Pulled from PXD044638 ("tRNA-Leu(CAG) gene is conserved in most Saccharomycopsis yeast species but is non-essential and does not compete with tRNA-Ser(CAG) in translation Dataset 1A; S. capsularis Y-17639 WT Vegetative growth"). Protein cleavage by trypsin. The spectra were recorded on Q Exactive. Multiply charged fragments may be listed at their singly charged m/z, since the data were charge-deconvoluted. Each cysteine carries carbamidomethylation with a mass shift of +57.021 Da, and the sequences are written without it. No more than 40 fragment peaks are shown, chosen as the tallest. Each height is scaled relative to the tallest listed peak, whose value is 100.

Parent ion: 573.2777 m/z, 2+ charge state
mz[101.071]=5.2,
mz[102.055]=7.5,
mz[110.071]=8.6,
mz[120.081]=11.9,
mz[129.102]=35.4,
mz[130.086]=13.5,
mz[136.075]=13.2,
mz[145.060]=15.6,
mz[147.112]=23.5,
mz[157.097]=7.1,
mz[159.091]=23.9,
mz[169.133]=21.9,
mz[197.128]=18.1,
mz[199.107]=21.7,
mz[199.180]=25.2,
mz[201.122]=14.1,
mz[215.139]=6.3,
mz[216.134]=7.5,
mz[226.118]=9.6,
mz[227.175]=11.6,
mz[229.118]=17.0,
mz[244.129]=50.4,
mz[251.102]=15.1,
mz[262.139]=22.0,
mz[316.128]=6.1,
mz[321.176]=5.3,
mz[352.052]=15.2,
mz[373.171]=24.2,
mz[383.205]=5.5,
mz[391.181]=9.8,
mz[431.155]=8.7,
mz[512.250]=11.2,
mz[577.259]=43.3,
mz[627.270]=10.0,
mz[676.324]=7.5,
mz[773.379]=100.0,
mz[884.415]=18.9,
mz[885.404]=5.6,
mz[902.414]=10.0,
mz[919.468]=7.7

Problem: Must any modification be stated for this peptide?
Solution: None.

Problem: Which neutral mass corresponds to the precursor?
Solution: With 1.00728 as the proton mass, (m/z − 1.00728) × 2 = 1144.541 Da.

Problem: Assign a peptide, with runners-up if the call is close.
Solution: SGVEPVWEDK
How sure: 99%

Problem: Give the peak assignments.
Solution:
147.112 → y(1)
262.139 → y(2)
391.181 → y(3)
577.259 → y(4)
676.324 → y(5)
773.379 → y(6)
902.414 → y(7)
145.060 → b(2)
244.129 → b(3)
373.171 → b(4)
884.415 → b(8)
129.102 → y(1)-H2O
130.086 → y(1)-NH3
885.404 → y(7)-NH3
226.118 → b(3)-H2O
216.134 → a(3)
157.097 → int GV
169.133 → int PV-CO
197.128 → int PV
201.122 → int VE-CO
229.118 → int VE
316.128 → int WE
383.205 → int PVW
431.155 → int WED
512.250 → int EPVW
102.055 → imm E
159.091 → imm W

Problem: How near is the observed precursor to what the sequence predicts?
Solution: A theoretical m/z of 573.2773 puts the error at +0.7 ppm.

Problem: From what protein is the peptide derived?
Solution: Eukaryotic translation initiation factor 4E (DASC09_024760, A0AAV5QKG4, Saccharomycopsis crataegensis), residues 187 to 196.

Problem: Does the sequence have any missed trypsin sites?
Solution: No site was missed.